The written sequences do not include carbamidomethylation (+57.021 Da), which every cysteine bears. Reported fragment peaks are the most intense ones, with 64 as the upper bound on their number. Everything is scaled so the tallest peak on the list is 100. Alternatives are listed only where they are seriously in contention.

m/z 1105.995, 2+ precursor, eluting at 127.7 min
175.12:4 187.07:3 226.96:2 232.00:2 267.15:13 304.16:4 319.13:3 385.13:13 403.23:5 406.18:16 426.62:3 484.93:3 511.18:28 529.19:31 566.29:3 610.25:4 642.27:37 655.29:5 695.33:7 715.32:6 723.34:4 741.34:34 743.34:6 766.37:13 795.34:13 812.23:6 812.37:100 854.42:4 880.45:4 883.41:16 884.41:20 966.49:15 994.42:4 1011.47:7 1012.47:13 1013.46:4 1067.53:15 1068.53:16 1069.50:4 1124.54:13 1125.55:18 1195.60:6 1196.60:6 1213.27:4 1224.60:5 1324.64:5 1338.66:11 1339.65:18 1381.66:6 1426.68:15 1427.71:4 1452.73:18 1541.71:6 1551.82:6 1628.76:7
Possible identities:
- FFSSNSDTEQTSLAEYVER selected as M+1, probability 0.50
- FFSSN[+0.9840]SDTEQTSLAEYVER, probability 0.10
Observed mass: 2209.975 Da (M+1 peak)
Assignments under the best match: y1 +R (175.12), y2 +E (304.16), y3 +V (403.23), y4 +Y (566.29), y5 +E (695.33), y6 +A (766.37), y8 +SL (966.49), y9 +T (1067.53), y10 +Q (1195.60), y11 +E (1324.64), a2 (267.15), y9 13C (1068.53), y10 13C (1196.60)

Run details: Taxonomy: Mytilus edulis. Conditions of this sample: material: digestive gland mitochondria; extract: phosphoprotein enrichment; treatment: hypoxia-reoxygenation (10 min anoxia, 15 min reoxygenation). The protease here was trypsin. The mass spectrometer used for acquisition was Q Exactive.